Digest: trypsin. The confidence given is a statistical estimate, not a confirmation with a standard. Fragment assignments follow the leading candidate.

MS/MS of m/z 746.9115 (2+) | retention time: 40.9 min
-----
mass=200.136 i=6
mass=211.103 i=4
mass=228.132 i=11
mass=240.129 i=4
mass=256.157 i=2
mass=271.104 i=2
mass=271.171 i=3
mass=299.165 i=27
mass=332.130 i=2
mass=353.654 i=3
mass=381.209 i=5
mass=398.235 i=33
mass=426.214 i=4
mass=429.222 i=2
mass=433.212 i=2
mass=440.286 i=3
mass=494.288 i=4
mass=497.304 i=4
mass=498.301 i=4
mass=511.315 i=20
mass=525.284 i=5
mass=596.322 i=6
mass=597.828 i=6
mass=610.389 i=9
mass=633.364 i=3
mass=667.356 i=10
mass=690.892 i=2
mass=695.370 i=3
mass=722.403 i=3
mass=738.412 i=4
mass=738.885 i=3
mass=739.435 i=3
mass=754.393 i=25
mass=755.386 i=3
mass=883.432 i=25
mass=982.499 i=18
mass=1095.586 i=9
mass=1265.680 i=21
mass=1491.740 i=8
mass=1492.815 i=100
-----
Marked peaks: 426.214 y3 +NHR, 525.284 y4 +V, 596.322 y5 +A, 667.356 y6 +A, 754.393 y7 +S, 883.432 y8 +E, 982.499 y9 +V, 1095.586 y10 +I, 597.828 y11++ +V, 1265.680 y12 +A, 228.132 b2 +NL, 299.165 b3 +A, 398.235 b4 +V, 511.315 b5 +I, 610.389 b6 +V, 739.435 b7 +E, 433.212 y8-H2O++, 211.103 b2-NH3, 381.209 b4-NH3, 494.288 b5-NH3, 722.403 b7-NH3, 200.136 a2, 271.171 a3, 738.412 p-NH3++, 1492.815 p
Suggested sequence: NLAVIVESAAVNHR (0.99)
Modified residues: none; Chemical formula: C64H109N21O20; Precursor error: -4.9 ppm; Matched intensity: 88%; Backbone bonds with an ion: 10 of 13; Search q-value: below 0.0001; Measured neutral mass: 1491.808 Da